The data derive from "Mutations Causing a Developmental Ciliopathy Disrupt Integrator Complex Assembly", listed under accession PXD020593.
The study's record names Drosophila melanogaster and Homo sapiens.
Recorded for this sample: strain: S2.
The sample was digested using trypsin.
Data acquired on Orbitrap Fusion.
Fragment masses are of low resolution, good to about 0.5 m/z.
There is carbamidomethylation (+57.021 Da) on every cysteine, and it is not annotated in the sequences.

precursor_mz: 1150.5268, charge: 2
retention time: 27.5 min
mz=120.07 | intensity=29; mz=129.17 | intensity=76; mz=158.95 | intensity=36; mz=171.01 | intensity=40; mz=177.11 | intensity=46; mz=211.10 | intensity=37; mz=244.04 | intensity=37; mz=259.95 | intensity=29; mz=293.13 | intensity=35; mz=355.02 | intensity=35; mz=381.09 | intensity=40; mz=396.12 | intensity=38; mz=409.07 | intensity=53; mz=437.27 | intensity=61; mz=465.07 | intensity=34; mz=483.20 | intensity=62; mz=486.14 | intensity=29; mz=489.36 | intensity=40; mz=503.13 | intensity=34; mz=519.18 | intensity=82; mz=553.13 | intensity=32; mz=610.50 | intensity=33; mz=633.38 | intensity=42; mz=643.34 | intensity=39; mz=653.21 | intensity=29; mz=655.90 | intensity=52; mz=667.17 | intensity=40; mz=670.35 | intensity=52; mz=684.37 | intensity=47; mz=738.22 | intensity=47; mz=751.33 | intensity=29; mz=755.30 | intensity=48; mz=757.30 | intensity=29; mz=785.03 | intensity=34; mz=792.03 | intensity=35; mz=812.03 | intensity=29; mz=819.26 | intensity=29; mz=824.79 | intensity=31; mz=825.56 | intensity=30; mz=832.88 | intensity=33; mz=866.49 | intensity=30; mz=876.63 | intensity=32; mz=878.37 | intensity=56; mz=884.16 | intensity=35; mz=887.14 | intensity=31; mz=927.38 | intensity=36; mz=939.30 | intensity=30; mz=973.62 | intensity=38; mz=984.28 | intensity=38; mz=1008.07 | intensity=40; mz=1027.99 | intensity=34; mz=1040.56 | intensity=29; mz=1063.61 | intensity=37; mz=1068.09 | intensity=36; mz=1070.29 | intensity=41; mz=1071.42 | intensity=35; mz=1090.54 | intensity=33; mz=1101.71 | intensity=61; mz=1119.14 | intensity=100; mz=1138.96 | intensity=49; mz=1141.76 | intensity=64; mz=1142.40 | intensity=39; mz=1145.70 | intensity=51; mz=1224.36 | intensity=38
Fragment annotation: 519.18 y4, 1141.76 precursor-18^2, 409.07 b4, 755.30 y6, 177.11 a2, 1070.29 y9, 244.04 b3-18, 1071.42 y9 iso1, 884.16 y7, 866.49 y7-18, 120.07 F immonium
Rank 1: GFGFLSFEEESSVEHVTNER
Est. probability: 0.90
PTMs: none; Molecular formula: C101H146N26O36; Calculated mass: 2299.0393 Da; Bonds covered: 5 of 19; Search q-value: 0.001; Stretches of unproven order: G1-F4, L5-S11, S12-V13, H15-V16, T17-R20